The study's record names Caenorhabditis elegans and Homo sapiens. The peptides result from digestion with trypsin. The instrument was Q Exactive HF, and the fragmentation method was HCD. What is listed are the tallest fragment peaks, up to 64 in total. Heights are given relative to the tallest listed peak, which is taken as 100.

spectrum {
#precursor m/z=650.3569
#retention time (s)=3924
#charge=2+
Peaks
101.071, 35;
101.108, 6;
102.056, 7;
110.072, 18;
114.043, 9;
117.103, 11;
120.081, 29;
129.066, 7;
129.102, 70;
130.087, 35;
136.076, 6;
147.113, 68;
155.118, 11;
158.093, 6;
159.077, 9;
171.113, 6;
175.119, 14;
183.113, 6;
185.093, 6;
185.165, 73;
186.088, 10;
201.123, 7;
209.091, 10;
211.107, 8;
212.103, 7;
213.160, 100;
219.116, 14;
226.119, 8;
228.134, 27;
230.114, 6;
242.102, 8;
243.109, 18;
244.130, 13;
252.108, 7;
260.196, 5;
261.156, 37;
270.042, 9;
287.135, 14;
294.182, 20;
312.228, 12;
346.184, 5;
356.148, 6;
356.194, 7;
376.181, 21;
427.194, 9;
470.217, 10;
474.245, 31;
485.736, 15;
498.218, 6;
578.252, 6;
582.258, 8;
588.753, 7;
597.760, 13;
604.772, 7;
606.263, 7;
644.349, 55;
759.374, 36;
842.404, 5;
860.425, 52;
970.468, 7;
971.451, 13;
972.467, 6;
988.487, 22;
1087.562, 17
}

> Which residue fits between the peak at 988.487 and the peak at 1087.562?
It works out to 99.075, which fits valine (V) (residue mass 99.068).

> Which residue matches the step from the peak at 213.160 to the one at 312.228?
The distance between the peaks is 99.068, which fits the residue mass of valine (V), 99.068.

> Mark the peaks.
175.119 → y(1) +R
346.184 → y(3) +NG
474.245 → y(5) +GA
644.349 → y(7) +GI
759.374 → y(8) +N(+0.98)
860.425 → y(9) +T
988.487 → y(10) +Q
1087.562 → y(11) +V
213.160 → b(2) +VL
312.228 → b(3) +V
158.093 → y(1)-NH3
842.404 → y(9)-H2O
970.468 → y(10)-H2O
971.451 → y(10)-NH3
485.736 → y(10)-H2O 2+
185.165 → a(2)
129.066 → internal-GA
171.113 → internal-GI
186.088 → internal-AN
212.103 → internal-QT-H2O
228.134 → internal-VQ
230.114 → internal-QT
243.109 → internal-GAN
356.194 → internal-IGAN
101.071 → imm(Q)

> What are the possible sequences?
- VLVQTN(+0.98)GIGANGR (confidence 0.99)

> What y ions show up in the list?
y1, y3, y5, y7, y8, y9, y10 and y11.

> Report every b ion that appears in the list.
b2 and b3.

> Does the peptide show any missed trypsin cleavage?
None were missed.